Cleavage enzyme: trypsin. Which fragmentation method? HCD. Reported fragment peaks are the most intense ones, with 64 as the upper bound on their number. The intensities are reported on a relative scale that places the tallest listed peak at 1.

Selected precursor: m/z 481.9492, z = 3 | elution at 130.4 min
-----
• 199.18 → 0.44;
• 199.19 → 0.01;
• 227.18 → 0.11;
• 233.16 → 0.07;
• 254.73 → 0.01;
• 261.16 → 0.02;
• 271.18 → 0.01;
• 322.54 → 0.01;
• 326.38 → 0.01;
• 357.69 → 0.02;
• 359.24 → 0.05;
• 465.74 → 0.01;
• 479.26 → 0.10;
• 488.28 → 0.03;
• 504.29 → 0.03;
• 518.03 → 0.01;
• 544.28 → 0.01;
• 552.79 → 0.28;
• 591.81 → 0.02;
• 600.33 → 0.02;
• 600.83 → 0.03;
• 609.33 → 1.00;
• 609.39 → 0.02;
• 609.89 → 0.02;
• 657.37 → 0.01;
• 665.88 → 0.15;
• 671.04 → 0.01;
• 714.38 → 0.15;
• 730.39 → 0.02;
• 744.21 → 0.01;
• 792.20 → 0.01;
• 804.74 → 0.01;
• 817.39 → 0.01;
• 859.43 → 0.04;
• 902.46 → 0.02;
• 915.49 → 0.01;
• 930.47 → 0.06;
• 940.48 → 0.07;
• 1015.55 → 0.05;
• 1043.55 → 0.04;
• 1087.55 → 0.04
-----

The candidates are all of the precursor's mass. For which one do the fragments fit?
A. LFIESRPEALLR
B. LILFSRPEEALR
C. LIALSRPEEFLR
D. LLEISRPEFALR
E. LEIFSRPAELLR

The answer is B.

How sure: 99%
Labelled peaks: a2 = 199.18; b2 = 227.18; internal-LF-CO = 233.16; internal-LF = 261.16; y2-NH3 = 271.18; y6²⁺ = 357.69; y3 = 359.24; y8²⁺ = 479.26; y4 = 488.28; internal-LFSR = 504.29; y9-NH3²⁺ = 544.28; y9²⁺ = 552.79; y10-H2O²⁺ = 600.33; y10-NH3²⁺ = 600.83; y10²⁺ = 609.33; y11²⁺ = 665.88; y6 = 714.38; y8-NH3 = 940.48; y9-NH3 = 1087.55